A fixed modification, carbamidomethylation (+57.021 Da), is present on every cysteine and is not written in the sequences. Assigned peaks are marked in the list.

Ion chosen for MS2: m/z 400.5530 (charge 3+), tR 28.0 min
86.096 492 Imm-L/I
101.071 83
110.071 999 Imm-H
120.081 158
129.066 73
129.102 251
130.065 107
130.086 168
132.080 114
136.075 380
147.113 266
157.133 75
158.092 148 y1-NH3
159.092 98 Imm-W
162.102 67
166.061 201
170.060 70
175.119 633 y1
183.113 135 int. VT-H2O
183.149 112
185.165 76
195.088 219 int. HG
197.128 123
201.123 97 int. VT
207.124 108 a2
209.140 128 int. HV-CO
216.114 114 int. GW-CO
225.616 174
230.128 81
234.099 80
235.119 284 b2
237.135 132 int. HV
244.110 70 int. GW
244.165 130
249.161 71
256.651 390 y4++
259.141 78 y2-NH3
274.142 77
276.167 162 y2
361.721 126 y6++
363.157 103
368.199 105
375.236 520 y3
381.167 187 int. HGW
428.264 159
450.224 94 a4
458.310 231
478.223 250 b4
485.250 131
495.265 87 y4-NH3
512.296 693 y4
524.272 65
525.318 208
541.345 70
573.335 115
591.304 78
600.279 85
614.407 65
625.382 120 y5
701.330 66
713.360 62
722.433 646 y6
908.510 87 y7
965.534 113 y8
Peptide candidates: {"PHGWPIHVTR": "very strong, 99%"}
Modified residues: none; Calculated monoisotopic mass: 1198.6360 Da; Mass error: +1.0 ppm; Explained intensity: 62%; Species: Toxoplasma gondii; Order taken from the database: P1-H2

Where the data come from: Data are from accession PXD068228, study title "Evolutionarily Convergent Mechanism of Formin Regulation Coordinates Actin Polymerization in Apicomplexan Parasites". Species sampled: Toxoplasma gondii ME49. Experimental condition: strain: ME49; extract: in-gel tryptic digest. The digestion used trypsin. Instrument for these spectra: Orbitrap Eclipse.